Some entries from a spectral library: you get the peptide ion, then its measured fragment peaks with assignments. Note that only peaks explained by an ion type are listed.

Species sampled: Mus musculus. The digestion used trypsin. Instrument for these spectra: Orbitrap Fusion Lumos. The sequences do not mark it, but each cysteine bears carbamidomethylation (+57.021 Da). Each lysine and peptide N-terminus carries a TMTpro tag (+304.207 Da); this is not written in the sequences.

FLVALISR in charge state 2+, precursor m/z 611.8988
• (112.088 0.18) [imm. R-NH3]
• (120.082 0.23) [imm. F]
• (158.093 0.13) [y1-NH3]
• (175.120 0.91) [y1]
• (245.126 0.30) [y2-NH3]
• (262.151 0.22) [y2]
• (284.199 0.22) [int LVA]
• (305.215 0.16) [whole tag]
• (358.213 0.12) [y3-NH3]
• (375.240 0.13) [y3]
• (397.281 0.10) [int LVAL]
• (424.290 0.14) [a1]
• (452.285 0.41) [b1]
• (488.323 0.14) [y4]
• (559.353 0.19) [y5]
• (565.371 0.69) [b2]
• (602.890 0.12) [precursor-H2O++]
• (658.430 0.23) [y6]
• (664.437 0.78) [b3]
• (735.473 1.00) [b4]
• (771.510 0.24) [y7]
• (848.555 0.48) [b5]
P(correct): 99%

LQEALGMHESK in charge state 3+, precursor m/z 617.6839
• (101.071 0.38) [imm. Q]
• (102.055 0.12) [imm. E]
• (104.053 0.10) [imm. M]
• (110.072 1.00) [imm. H]
• (242.150 0.04) [int ALG]
• (305.216 0.28) [whole tag]
• (326.127 0.04) [int GMH]
• (390.305 0.07) [a1]
• (402.732 0.11) [y4++]
• (418.301 0.20) [b1]
• (451.321 0.56) [y1]
• (538.355 0.41) [y2]
• (546.357 0.19) [b2]
• (667.397 0.37) [y3]
• (675.402 0.30) [b3]
• (746.438 0.37) [b4]
• (804.461 0.15) [y4]
• (859.529 0.14) [b5]
• (916.549 0.40) [b6]
• (992.522 0.08) [y6]
• (1019.593 0.05) [a7]
• (1047.588 0.14) [b7]
P(correct): 99%

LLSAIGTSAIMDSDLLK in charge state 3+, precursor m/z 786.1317
• (104.053 0.13) [imm. M]
• (418.300 0.22) [b1]
• (451.321 0.90) [y1]
• (531.387 0.18) [b2]
• (564.408 0.48) [y2]
• (618.425 0.19) [b3]
• (677.500 0.20) [y3]
• (689.454 1.00) [b4]
• (802.542 0.44) [b5]
• (859.575 0.16) [b6]
• (1047.661 0.16) [b8]
P(correct): 99%

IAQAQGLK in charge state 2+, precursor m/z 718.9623
• (200.104 0.08) [int AQ]
• (305.216 0.72) [whole tag]
• (390.306 0.66) [a1]
• (418.301 1.00) [b1]
• (451.323 0.68) [y1]
• (489.338 0.56) [b2]
• (564.406 0.13) [y2]
• (589.402 0.13) [a3]
• (617.396 0.61) [b3]
• (621.430 0.57) [y3]
• (688.432 0.41) [b4]
• (710.451 0.04) [precursor-NH3++]
• (732.459 0.16) [y4-NH3]
• (749.486 0.29) [y4]
• (788.495 0.10) [a5]
• (816.495 0.32) [b5]
• (820.522 0.39) [y5]
• (873.516 0.35) [b6]
• (931.563 0.11) [y6-NH3]
• (948.587 0.12) [y6]
• (958.600 0.11) [a7]
• (986.589 0.19) [b7]
• (1002.589 0.06) [y7-NH3]
• (1019.626 0.36) [y7]
P(correct): 99%